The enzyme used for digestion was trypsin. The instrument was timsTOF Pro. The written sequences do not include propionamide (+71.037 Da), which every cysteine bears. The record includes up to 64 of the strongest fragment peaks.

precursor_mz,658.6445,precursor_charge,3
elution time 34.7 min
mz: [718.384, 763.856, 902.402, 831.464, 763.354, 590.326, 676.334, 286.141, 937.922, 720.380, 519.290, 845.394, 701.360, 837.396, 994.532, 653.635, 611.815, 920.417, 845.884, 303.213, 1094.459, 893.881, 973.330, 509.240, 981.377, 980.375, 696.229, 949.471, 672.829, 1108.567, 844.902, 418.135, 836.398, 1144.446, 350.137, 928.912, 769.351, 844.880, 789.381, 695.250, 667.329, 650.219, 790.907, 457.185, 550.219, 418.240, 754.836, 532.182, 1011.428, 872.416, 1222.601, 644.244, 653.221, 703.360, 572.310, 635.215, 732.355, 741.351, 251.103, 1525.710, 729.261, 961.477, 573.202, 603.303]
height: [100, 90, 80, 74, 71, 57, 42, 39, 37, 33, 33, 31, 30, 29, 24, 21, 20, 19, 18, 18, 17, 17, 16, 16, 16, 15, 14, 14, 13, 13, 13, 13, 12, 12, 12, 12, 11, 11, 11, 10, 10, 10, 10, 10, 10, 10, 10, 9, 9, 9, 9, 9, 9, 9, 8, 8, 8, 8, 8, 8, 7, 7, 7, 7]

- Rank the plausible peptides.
  1) VADYCENNYIQATDKR (0.99)

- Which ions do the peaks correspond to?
  286.141 -> b3 | 303.213 -> y2 | 350.137 -> int(ADY) | 418.240 -> y3 | 519.290 -> y4 | 532.182 -> int(CENN) | 572.310 -> y5-H2O | 590.326 -> y5 | 603.303 -> y10-NH3^2 | 611.815 -> y10^2 | 667.329 -> y11-H2O^2 | 676.334 -> y11^2 | 701.360 -> y6-NH3 | 718.384 -> y6 | 754.836 -> y12-NH3^2 | 763.354 -> y12^2 | 763.856 -> y12^2 M+1 | 831.464 -> y7 | 844.880 -> y13^2 | 893.881 -> y14-NH3^2 | 902.402 -> y14^2 | 928.912 -> y15-H2O^2 | 937.922 -> y15^2 | 980.375 -> b8 | 981.377 -> b8 M+1 | 994.532 -> y8 | 1108.567 -> y9 | 1222.601 -> y10 | 1525.710 -> y12

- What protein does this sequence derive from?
  Abl interactor 1 (ABI1, Q8IZP0), residues 29 to 44.

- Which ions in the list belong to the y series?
  y2, y3, y4, y5, y6, y7, y8, y9, y10, y11, y12, y13, y14 and y15.